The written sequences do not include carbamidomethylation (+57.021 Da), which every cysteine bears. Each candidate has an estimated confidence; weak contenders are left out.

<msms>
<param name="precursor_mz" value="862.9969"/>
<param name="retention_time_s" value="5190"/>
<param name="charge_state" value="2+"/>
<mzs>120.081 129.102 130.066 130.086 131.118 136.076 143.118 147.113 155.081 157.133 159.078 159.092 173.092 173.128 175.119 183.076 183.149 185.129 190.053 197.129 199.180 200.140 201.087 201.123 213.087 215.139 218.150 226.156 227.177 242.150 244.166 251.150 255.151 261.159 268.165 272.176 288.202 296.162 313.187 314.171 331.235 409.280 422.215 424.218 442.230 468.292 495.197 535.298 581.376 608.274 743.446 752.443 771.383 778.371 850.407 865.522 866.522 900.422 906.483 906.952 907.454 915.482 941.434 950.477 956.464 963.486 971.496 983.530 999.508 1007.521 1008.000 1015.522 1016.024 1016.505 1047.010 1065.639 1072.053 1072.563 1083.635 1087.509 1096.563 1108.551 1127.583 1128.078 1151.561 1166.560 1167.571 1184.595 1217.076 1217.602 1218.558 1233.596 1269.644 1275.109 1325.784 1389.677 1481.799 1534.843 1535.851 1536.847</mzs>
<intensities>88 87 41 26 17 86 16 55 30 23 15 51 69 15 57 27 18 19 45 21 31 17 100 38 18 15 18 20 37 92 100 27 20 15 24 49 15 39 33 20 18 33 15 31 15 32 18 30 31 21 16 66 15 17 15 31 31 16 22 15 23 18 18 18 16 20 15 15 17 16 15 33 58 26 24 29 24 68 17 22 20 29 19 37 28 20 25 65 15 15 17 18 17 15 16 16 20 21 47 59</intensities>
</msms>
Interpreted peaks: y1-H2O = 129.10, y1-NH3 = 130.09, y1 = 147.11, b2 = 159.08, y2-H2O = 226.16, y2 = 244.17, b7 = 771.38, b8 = 900.42, y9-H2O = 1065.64, y9 = 1083.64, b11 = 1269.64, y11 = 1325.78, b13 = 1481.80
Best hit: SALQELEELKQIVPK (prob. 0.90)
Modified residues: none | Chemical formula: C77H133N19O25 | Mass error: +4.2 ppm | Bonds covered: 8 of 14 | Protein: Cell division cycle protein 27 homolog (CDC27, P30260) | Protein positions: 721-735 | Taxon: Homo sapiens

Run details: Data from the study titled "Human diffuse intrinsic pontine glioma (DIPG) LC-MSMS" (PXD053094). organism=Homo sapiens. Sample conditions: material: anti-Flag immunoprecipitate from whole-cell lysate; extract: Flag affinity pull-down, SDS-PAGE gel bands. Proteolysis was carried out with trypsin. The peptide ions were fragmented by HCD; the mass spectrometer was Q Exactive HF.